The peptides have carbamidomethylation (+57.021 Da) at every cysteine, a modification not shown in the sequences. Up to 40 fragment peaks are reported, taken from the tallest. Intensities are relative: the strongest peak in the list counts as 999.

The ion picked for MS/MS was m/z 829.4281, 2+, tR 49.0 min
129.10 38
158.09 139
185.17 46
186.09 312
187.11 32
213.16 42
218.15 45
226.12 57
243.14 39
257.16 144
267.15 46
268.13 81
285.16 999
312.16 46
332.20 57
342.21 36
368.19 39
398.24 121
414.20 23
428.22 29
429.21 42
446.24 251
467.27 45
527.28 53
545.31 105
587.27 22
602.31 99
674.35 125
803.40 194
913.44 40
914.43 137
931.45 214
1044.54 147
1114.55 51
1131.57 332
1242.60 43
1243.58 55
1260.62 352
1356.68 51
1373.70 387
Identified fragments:
  285.16 b3
  1373.70 y12
  1260.62 y11
  1131.57 y10
  186.09 b2
  446.24 y4
  931.45 y8
  803.40 y7
  1044.54 y9
  257.16 a3
  158.09 a2
  914.43 y8-NH3
  674.35 y6
  398.24 b4
  545.31 y5
  268.13 b3-NH3
  332.20 y3
  1243.58 y11-NH3
  527.28 b5
  1356.68 y12-NH3
  1114.55 y10-NH3
  185.17 int(VI-CO)
  267.15 b3-H2O
  218.15 y2
  1242.60 y11-H2O
  213.16 int(VI)
  429.21 y4-NH3
  913.44 y8-H2O
  243.14 int(IE)
  129.10 y1-H2O
  342.21 int(VIE)
ID: NAVIESLQEQ[Deamidated]VNNAK
P(correct): 99%
Lower-ranked matches: n/a
Modifications: deamidation on Q10; Molecular formula: C69H116N20O27; Error: +5.9 ppm; Matched intensity: 92%; Backbone bonds with an ion: 12 of 14; Protein: Probable G-protein coupled receptor 156 (GPR156, Q8NFN8); Location: 366-380; Observed mass: 1656.842 Da; Order taken from the database: N1-A2, A14-K15

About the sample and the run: Species of origin: Homo sapiens. Digestion: trypsin. The experiment used HCD for fragmentation.